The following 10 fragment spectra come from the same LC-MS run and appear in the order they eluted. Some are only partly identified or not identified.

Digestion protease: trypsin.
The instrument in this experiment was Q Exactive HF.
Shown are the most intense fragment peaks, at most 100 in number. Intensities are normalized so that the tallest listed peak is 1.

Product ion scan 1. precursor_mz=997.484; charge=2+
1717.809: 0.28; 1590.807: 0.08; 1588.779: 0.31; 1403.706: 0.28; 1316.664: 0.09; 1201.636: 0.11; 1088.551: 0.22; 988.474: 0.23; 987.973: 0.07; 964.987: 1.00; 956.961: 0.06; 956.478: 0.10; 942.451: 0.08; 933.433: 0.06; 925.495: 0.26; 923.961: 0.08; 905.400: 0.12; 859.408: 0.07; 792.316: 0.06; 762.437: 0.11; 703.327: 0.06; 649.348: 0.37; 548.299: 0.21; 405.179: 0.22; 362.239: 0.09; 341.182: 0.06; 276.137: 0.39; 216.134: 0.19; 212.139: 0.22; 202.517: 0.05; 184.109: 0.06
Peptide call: M[+15.9949]KEGQSDIYYITGESKK at M+1
Confidence: very high
Mods: oxidation on M1
Calculated mass: 1991.9510 Da
Explained intensity: 71%
Bond coverage: 11 of 16
Marked peaks:
212.139,b2-64
216.134,internal-SK
276.137,b2
341.182,b3-64
362.239,y3
405.179,b3
548.299,y5
649.348,y6
762.437,y7
792.316,b7
859.408,y15^2+
905.400,b8
925.495,y8
987.973,precursor-18^2+
988.474,precursor-17^2+
1088.551,y9
1201.636,y10
1316.664,y11
1403.706,y12
1588.779,y14
1717.809,y15

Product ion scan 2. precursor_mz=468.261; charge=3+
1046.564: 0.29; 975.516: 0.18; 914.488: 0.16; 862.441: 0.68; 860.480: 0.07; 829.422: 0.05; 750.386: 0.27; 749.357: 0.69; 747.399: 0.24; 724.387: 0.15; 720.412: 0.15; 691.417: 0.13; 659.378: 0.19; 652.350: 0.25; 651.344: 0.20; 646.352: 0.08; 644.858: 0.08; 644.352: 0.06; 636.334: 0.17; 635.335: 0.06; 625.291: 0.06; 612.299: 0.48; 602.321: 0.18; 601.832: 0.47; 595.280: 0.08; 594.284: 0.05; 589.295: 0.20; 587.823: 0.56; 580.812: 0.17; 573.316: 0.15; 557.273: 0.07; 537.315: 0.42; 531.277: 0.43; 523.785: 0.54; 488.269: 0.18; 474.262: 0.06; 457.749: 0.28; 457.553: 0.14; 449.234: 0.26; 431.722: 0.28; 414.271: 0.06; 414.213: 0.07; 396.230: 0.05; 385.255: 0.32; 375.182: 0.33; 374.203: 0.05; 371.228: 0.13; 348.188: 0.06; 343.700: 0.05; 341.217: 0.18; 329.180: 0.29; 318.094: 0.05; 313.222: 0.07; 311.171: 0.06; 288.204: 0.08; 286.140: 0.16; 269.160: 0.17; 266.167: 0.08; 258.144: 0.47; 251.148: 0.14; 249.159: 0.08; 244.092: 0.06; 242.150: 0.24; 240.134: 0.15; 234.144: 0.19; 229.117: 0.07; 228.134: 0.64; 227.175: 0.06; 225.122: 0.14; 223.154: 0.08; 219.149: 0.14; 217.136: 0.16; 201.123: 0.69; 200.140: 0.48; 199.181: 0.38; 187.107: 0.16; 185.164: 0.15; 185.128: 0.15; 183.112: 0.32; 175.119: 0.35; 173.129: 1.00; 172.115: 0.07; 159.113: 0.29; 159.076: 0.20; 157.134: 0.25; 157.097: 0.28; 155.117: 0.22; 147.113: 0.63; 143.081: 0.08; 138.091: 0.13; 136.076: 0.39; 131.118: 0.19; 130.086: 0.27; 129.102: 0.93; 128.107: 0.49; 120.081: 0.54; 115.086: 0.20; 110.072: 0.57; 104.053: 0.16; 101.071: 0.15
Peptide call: LNIFGPNKLEEK at M+1
Confidence: low
Marked peaks:
120.081,imm F
129.102,y1-18
130.086,y1-17
147.113,y1
200.140,a2
228.134,b2
258.144,y2-18
313.222,a3
341.217,b3
371.228,internal-KLE
449.234,y8-17^2+
457.749,y8^2+
531.277,y9^2+
587.823,y10^2+
636.334,y11-17^2+
914.488,y8

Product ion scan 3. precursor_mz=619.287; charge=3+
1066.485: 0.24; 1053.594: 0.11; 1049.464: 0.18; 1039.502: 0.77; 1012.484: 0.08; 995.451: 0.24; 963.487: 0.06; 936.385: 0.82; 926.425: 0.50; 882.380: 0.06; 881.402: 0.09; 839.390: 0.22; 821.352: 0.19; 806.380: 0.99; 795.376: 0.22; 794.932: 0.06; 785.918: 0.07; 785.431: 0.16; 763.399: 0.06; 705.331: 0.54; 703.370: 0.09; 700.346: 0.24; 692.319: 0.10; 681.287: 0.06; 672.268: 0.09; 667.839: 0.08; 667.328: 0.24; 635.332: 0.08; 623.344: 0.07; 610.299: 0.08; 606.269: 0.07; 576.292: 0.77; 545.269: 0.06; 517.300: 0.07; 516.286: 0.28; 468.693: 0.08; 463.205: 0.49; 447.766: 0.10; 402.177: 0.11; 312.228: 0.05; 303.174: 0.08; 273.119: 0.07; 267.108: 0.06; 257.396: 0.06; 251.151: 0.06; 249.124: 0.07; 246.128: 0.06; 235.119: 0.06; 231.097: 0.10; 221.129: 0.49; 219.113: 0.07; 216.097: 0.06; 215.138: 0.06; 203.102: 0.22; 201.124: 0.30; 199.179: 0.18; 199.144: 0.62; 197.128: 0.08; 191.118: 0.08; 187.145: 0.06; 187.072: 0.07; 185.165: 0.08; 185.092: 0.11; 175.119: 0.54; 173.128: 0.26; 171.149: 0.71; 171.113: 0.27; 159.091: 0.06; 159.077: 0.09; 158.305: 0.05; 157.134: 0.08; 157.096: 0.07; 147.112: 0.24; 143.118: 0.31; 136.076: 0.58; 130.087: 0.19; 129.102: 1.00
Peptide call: YTHGFSGADITEIC[+57.0215]QR at M+1
Confidence: very high
Mods: carbamidomethylation on C14
Calculated mass: 1853.8366 Da
Explained intensity: 34%
Bond coverage: 10 of 15
Marked peaks:
136.076,imm Y
175.119,y1
216.097,internal-SGA
303.174,y2
402.177,b3
463.205,y3
468.693,b9^2+
576.292,y4
606.269,b5
705.331,y5
806.380,y6
821.352,b8
936.385,b9
1049.464,b10

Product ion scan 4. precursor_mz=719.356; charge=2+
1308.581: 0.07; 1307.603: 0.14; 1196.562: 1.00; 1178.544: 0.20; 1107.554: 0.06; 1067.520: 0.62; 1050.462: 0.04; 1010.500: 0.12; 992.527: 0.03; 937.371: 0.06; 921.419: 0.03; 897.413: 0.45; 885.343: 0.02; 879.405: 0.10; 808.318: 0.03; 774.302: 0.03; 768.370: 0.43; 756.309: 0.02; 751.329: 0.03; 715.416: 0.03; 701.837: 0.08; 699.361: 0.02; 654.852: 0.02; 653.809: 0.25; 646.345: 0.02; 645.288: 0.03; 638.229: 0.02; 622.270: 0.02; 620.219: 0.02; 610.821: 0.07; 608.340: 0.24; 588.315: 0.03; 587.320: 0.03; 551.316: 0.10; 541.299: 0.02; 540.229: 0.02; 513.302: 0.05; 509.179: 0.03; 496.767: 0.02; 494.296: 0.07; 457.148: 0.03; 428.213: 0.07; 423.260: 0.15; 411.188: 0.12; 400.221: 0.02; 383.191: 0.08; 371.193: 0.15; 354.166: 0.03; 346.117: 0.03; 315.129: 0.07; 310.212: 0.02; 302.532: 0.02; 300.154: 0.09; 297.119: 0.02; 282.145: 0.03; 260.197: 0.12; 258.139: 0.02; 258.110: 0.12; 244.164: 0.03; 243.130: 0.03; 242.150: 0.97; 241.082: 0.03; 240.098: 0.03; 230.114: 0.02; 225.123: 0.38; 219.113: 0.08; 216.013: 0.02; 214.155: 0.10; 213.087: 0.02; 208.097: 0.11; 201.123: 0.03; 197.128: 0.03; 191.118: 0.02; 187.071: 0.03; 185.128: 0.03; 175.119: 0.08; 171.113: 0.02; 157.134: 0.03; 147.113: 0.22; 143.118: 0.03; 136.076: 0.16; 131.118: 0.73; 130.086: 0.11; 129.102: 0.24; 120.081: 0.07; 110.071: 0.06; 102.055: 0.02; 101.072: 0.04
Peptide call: none found

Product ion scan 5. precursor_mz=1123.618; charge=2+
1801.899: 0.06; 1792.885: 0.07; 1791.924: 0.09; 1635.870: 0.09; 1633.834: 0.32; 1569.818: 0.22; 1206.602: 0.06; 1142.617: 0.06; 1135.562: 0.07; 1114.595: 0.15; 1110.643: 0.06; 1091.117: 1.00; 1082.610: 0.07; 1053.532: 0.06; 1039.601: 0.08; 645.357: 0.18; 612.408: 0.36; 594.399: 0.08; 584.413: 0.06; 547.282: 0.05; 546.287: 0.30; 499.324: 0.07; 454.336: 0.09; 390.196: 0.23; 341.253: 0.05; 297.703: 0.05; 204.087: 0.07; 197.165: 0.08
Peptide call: KVIISAPSKDAPM[+15.9949]FVVGVNEK at M+1
Confidence: high
Mods: oxidation on M13
Calculated mass: 2244.2188 Da
Explained intensity: 84%
Bond coverage: 8 of 20
Marked peaks:
341.253,b3
390.196,y3
454.336,b4
546.287,y5
584.413,a6
594.399,b6-18
612.408,b6
645.357,y6
1039.601,b10
1091.117,precursor-64^2+
1110.643,b11
1114.595,precursor-17^2+
1135.562,y10
1142.617,y11-64
1206.602,y11
1569.818,y15-64
1633.834,y15
1791.924,y17

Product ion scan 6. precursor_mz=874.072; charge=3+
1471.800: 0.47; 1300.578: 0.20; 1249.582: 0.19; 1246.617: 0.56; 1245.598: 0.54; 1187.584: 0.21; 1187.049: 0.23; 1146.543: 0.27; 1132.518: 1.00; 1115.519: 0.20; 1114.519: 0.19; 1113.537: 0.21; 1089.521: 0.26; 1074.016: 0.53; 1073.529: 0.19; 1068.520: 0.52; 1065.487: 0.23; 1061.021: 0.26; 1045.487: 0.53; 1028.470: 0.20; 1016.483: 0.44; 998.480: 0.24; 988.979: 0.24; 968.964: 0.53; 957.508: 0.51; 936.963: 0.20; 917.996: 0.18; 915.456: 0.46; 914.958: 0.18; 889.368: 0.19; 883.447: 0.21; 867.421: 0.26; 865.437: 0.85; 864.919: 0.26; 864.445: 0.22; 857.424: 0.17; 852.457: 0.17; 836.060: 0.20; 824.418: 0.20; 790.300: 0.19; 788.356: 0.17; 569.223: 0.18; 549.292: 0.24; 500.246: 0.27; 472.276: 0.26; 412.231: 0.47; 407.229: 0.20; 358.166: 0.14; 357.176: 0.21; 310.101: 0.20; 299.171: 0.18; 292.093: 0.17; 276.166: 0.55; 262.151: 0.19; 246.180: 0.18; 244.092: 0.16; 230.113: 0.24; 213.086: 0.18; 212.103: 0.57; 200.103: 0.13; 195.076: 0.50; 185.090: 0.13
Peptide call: NPDDGGSFVQDLEISTM[+15.9949]FTHHQK at M+1
Confidence: high
Mods: oxidation on M17
Calculated mass: 2618.1707 Da
Explained intensity: 34%
Bond coverage: 10 of 22
Marked peaks:
195.076,b2-17
212.103,b2
310.101,b3-17
357.176,internal-QDL
412.231,y3
549.292,y4
790.300,b8
889.368,b9
988.979,y16^2+
1028.470,y8-17
1045.487,y8
1068.520,y9-64
1089.521,y19^2+
1114.519,y9-18
1115.519,y9-18 iso1
1132.518,y9
1245.598,y10

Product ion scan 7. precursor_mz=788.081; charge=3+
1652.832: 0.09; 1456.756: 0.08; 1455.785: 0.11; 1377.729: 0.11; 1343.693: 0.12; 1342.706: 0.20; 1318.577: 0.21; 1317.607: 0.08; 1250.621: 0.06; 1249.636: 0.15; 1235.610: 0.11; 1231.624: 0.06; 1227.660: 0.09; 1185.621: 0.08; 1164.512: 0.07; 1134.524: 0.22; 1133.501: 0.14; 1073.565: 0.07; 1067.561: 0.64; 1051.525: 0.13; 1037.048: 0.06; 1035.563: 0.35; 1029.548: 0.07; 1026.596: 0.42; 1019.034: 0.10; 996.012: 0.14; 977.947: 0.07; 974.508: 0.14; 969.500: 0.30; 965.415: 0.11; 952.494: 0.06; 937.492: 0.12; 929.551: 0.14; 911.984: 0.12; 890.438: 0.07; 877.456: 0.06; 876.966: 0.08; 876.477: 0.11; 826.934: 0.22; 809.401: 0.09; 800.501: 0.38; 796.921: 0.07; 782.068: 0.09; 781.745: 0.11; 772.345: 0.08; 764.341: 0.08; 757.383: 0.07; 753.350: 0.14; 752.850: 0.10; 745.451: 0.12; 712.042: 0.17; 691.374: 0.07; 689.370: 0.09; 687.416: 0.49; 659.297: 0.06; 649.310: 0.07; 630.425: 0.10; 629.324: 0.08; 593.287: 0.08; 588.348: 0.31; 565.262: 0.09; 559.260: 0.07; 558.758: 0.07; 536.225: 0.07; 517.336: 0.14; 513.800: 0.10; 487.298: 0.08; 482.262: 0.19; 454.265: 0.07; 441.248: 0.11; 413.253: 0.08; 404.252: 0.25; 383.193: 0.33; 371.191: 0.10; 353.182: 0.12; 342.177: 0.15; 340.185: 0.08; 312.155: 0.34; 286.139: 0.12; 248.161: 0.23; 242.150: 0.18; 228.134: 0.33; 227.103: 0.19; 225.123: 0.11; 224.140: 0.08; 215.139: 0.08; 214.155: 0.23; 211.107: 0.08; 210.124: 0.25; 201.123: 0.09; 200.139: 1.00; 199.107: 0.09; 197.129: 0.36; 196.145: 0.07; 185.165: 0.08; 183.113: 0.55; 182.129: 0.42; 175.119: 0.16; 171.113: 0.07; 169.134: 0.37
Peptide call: QVPVDAVFQKDEM[+15.9949]IDIIGVTK at M+1
Confidence: high
Mods: oxidation on M13
Calculated mass: 2360.2297 Da
Explained intensity: 39%
Bond coverage: 13 of 20
Marked peaks:
200.139,a2
210.124,b2-18
211.107,b2-17
228.134,b2
248.161,y2
286.139,internal-VDA
312.155,internal-PVD
383.193,internal-PVDA
404.252,y4
482.262,internal-PVDAV
517.336,y5
593.287,b6-17
630.425,y6
689.370,y12^2+
691.374,b7-18
712.042,y19^3+
745.451,y7
781.745,precursor-18^3+
782.068,precursor-17^3+
826.934,y14^2+
876.477,y15^2+
911.984,y16^2+
969.500,y17^2+
1019.034,y18^2+
1035.563,y19-64^2+
1067.561,y19^2+
1231.624,y11-18
1249.636,y11
1377.729,y12

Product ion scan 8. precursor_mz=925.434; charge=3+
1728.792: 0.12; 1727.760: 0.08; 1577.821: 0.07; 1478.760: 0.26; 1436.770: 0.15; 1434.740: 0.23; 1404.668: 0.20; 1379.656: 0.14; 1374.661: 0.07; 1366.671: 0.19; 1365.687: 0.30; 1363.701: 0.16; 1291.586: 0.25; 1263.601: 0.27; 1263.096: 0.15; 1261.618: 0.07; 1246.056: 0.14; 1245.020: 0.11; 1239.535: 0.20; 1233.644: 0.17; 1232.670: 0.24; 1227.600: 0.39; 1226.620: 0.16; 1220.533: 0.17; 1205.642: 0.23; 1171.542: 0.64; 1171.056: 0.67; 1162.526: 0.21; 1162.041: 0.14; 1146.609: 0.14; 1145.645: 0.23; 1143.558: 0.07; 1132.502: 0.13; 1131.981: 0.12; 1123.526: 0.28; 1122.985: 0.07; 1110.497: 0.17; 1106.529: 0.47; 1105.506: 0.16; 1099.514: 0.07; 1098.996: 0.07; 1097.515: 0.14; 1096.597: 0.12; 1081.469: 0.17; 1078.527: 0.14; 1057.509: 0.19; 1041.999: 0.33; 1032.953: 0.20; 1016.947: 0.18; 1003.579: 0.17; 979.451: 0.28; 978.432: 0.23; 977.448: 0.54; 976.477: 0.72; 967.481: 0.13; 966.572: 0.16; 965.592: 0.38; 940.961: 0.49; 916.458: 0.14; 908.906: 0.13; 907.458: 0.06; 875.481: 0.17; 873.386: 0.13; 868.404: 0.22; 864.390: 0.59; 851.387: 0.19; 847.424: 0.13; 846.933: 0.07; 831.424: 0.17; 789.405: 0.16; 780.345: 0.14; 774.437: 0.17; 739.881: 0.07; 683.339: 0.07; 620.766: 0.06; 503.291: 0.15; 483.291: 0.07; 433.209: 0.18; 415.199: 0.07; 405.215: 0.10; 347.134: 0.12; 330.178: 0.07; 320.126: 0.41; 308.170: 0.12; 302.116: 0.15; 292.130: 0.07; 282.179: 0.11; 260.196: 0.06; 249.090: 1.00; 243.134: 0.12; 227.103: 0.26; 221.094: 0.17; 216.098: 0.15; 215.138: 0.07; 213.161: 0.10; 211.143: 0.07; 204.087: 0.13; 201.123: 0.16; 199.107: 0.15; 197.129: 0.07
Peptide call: M[+15.9949]TAIEEMAGMDVLC[+57.0215]SDKTGTLTLNR at M+1
Confidence: very high
Mods: oxidation on M1 and carbamidomethylation on C14
Calculated mass: 2772.2802 Da
Explained intensity: 45%
Bond coverage: 16 of 24
Marked peaks:
197.129,internal-TL-18
213.161,internal-VL
215.138,internal-TL
221.094,a2
243.134,internal-IE
249.090,b2
292.130,a3
302.116,b3-18
320.126,b3
405.215,a4
415.199,b4-18
433.209,b4
503.291,y4
683.339,y12^2+
739.881,y13^2+
774.437,y7
789.405,y14^2+
846.933,y15^2+
875.481,y8
940.961,y17^2+
967.481,y18-18^2+
976.477,y18^2+
1003.579,y9
1041.999,y19^2+
1097.515,y20-18^2+
1106.529,y20^2+
1162.041,y21-18^2+
1162.526,y21-17^2+
1171.056,y21^2+
1205.642,y11
1227.600,y22^2+
1263.096,y23^2+
1263.601,y23^2+ iso1
1291.586,b24-17^2+
1365.687,y12
1478.760,y13
1577.821,y14

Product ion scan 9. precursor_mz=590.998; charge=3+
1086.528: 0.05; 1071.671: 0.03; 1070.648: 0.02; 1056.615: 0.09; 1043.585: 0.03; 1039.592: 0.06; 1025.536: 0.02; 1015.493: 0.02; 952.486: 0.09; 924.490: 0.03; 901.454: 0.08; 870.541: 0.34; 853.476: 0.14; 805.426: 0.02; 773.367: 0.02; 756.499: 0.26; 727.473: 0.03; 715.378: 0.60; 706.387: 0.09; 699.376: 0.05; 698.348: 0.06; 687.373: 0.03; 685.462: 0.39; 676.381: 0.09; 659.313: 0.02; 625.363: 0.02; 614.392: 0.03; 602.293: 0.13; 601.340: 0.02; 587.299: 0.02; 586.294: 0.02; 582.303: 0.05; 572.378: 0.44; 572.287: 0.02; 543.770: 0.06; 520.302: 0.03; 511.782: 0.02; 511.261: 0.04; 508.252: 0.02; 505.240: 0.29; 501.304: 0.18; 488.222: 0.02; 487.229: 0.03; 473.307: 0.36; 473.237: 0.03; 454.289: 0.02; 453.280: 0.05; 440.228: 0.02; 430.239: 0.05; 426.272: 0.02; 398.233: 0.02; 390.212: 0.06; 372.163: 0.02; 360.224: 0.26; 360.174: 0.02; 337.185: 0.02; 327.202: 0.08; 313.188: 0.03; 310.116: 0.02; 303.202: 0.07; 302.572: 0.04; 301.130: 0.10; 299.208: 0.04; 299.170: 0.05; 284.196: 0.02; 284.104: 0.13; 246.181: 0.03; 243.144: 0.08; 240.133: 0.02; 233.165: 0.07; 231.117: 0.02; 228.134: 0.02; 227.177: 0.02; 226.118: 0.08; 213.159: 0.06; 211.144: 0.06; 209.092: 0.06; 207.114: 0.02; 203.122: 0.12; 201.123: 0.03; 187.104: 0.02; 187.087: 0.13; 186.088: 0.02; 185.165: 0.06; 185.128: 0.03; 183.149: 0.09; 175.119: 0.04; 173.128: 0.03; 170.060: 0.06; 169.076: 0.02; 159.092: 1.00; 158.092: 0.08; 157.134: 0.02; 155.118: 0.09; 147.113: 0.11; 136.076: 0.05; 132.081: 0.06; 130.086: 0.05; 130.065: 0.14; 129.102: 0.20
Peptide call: NKFN[+0.9840]PLWNALVLGGVK
Confidence: very high
Mods: deamidation on N4
Calculated mass: 1769.9828 Da
Explained intensity: 71%
Bond coverage: 14 of 15
Marked peaks:
129.102,y1-18
130.086,y1-17
147.113,y1
157.134,internal-AL-28
158.092,internal-NA-28
159.092,imm W
183.149,internal-PL-28
185.128,internal-AL
185.165,internal-LV-28
186.088,internal-NA
211.144,internal-PL
213.159,internal-LV
226.118,b2-17
228.134,internal-LGG
243.144,b2
246.181,y2
284.196,internal-ALV
299.170,internal-NAL
301.130,internal-WN
303.202,y3
327.202,internal-VLGG
360.224,y4
372.163,internal-WNA
390.212,b3
473.237,internal-FN[+0.9840]PL
473.307,y5
487.229,b4-18
505.240,b4
508.252,b8^2+
520.302,y10-17^2+
543.770,b9^2+
572.378,y6
582.303,internal-PLWNA
602.293,b5
625.363,y12-17^2+
685.462,y7
698.348,b6-17
706.387,b12^2+
715.378,b6
756.499,y8
870.541,y9
901.454,b7
1015.493,b8
1039.592,y10-17
1056.615,y10
1086.528,b9

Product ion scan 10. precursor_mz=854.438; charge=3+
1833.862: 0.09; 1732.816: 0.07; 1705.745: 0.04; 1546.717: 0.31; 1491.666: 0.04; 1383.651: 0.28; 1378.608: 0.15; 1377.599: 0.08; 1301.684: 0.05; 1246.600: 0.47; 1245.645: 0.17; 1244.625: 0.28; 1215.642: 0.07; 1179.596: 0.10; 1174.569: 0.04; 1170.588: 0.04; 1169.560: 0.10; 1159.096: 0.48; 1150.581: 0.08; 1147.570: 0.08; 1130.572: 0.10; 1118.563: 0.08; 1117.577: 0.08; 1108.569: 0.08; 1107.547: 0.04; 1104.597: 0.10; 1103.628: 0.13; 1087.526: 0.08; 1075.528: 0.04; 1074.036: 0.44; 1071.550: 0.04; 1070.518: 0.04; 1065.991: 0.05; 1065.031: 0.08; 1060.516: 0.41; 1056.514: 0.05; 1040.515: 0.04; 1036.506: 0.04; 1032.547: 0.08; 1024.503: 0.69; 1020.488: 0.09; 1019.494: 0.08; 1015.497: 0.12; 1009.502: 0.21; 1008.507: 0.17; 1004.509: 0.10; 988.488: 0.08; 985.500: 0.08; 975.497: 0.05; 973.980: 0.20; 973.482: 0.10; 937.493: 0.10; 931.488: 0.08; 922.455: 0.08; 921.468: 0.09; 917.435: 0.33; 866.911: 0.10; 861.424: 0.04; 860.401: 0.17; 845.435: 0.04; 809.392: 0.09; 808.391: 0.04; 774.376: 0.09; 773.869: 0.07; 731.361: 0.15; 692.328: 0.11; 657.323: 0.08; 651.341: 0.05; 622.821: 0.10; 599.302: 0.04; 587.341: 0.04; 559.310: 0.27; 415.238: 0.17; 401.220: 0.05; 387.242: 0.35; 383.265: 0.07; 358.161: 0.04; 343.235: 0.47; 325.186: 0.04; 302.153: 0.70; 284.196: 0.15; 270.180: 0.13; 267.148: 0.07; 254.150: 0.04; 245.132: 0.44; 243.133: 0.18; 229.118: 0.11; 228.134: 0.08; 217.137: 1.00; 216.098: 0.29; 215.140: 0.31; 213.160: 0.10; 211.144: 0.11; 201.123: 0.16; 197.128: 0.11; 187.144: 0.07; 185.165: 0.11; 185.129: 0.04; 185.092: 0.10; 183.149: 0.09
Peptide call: LLGIVTQ[+0.9840]TSVYHWSIEGDSEPVK at M+2
Confidence: low
Other candidates: LLGIVTQTSVYHWSIEGDSEPVK at M+3 (very low); LLGLVTQTSVYHWSIEGDSEPVK at M+3 (very low)
Marked peaks for the leading candidate:
270.180,internal-GIV
284.196,b3
343.235,y3
383.265,internal-LGIV
559.310,y5
692.328,y12^2+
731.361,y7
773.869,y13^2+
774.376,y13^2+ iso1
860.401,y8
866.911,y15^2+
917.435,y16^2+
973.482,y9
1060.516,y10
1246.600,y11
1383.651,y12
1546.717,y13
1732.816,y15
1833.862,y16